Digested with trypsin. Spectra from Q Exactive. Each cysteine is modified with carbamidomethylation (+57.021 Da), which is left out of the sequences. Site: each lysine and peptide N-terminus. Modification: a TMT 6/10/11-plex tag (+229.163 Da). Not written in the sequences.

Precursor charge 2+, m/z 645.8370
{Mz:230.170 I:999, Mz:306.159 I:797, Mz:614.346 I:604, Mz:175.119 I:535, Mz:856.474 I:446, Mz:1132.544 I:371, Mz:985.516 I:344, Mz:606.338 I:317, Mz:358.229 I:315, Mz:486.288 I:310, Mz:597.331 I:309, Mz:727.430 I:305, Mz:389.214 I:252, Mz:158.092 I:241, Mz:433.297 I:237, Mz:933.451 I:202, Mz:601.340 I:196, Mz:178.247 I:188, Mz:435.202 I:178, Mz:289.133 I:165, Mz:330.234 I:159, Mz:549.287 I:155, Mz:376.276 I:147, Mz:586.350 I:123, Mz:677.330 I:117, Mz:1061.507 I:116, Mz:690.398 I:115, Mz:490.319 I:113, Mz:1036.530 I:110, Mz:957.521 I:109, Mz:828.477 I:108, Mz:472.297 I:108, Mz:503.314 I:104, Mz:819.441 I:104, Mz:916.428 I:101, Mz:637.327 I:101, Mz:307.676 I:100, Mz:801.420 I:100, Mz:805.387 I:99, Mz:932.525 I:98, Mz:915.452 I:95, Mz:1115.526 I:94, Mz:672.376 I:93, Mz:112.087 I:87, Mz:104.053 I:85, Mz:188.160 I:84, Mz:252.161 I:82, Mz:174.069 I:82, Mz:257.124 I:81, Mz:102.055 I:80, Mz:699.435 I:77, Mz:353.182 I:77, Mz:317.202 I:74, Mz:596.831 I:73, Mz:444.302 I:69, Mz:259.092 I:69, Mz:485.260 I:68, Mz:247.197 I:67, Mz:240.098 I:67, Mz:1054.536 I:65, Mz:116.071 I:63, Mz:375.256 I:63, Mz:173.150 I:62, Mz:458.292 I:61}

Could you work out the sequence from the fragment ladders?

At charge 2+, a precursor m/z of 645.8370 gives a neutral mass of 1289.659 Da.

y series (read from the C-terminus; start 19.018, water plus a proton):
y1 175.119: +156.101 = R
y2 306.159: +131.040 = M
y3 435.202: +129.043 = E
y5 677.330: +242.128 = possibly E + L/I (order not shown)
y6 805.387: +128.057 = Q
y7 933.451: +128.064 = Q
Final y -> MH+: 357.22 = Q with the terminal +229.16

b series, read from the N-terminus, beginning at a proton (1.007):
b1 358.229: +357.222 = Q with the terminal +229.16
b2 486.288: +128.059 = Q
b3 614.346: +128.058 = Q
b4 727.430: +113.084 = L/I
b5 856.474: +129.044 = E
b6 985.516: +129.042 = E
Remainder from the last b ion to MH+ minus water: 287.14 = possibly M + R, or T + W (order not shown)

Matched peptide: QQQLEEMR. Calculated mass: 1289.660 Da. The masses do not tell L from I, so that choice is not read from the ladders.

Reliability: 0.99
Assigned peaks: 102.055 imm E, 104.053 imm M, 112.087 imm R-NH3, 158.092 y1-NH3, 175.119 y1, 230.170 intact tag, 257.124 int(QQ), 259.092 int(EE), 289.133 y2-NH3, 306.159 y2, 330.234 a1, 358.229 b1, 435.202 y3, 458.292 a2, 486.288 b2, 586.350 a3, 614.346 b3, 637.327 prec-NH3++, 677.330 y5, 699.435 a4, 727.430 b4, 805.387 y6, 828.477 a5, 856.474 b5, 916.428 y7-NH3, 933.451 y7, 957.521 a6, 985.516 b6